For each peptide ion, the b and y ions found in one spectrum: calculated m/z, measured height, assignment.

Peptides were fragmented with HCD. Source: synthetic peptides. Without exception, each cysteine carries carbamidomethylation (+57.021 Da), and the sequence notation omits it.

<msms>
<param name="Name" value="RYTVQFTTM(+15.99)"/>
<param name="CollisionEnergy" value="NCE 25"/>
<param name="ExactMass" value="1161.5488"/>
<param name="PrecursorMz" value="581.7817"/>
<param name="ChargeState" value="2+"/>
<Mz>166.053 896.462 267.101 997.510 795.415 648.346 368.149 520.288 515.217 643.276 421.219 324.677 448.735 398.211</Mz>
<y>999 969 949 709 659 599 270 220 190 70 50 40 40 30</y>
<assignment>"y1" "b7" "y2" "b8" "b6" "b5" "y3" "b4" "y4" "y5" "b3" "b5++" "b7++" "b6++"</assignment>
</msms>

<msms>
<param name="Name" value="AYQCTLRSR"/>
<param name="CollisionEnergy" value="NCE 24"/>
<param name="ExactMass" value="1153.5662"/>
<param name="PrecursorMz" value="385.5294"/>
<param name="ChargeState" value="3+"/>
<Mz>460.740 542.272 396.711 235.108 316.696</Mz>
<y>999 270 160 40 10</y>
<assignment>"y7++" "y8++" "y6++" "b2" "y5++"</assignment>
</msms>

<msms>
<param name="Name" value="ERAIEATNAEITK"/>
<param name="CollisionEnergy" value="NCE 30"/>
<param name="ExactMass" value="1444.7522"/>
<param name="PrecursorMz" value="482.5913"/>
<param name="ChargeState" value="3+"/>
<Mz>599.315 675.367 670.352 561.324 470.272 248.160 361.245 147.113 776.415 490.287 357.188 771.400 847.452 300.161 286.151 386.203 885.442 388.711 478.743 1085.522 338.187 650.331 235.640 335.680</Mz>
<y>999 769 759 589 529 410 300 280 270 260 240 140 140 80 70 70 70 50 40 30 20 20 10 10</y>
<assignment>"b5" "y6" "b6" "y5" "b4" "y2" "y3" "y1" "y7" "y4" "b3" "b7" "y8" "b5++" "b2" "b7++" "b8" "y7++" "b9++" "b10" "y6++" "b12++" "b4++" "b6++"</assignment>
</msms>

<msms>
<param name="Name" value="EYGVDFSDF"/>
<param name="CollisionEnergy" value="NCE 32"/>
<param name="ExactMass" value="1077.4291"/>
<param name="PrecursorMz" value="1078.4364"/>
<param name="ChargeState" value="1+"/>
<Mz>350.135 293.113 281.113 166.086 368.145 564.230 449.203 515.214 711.298</Mz>
<y>999 289 244 233 155 111 55 55 33</y>
<assignment>"b3" "b2" "y2" "y1" "y3" "b5" "b4" "y4" "b6"</assignment>
</msms>

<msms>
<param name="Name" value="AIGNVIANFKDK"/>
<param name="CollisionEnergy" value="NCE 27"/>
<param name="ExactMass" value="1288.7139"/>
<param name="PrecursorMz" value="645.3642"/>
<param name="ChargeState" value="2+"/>
<Mz>835.467 1105.600 553.304 722.383 185.128 455.261 934.536 356.193 651.346 609.846 262.140 537.303 524.793 1048.579 242.150 147.113 390.235 568.345 1143.616 467.771 418.237 639.382</Mz>
<y>999 669 649 599 300 290 260 190 190 150 100 90 80 80 70 60 60 50 40 30 10 10</y>
<assignment>"y7" "y10" "y10++" "y6" "b2" "b5" "y8" "b4" "y5" "y11++" "y2" "y4" "y9++" "y9" "b3" "y1" "y3" "b6" "b11" "y8++" "y7++" "b7"</assignment>
</msms>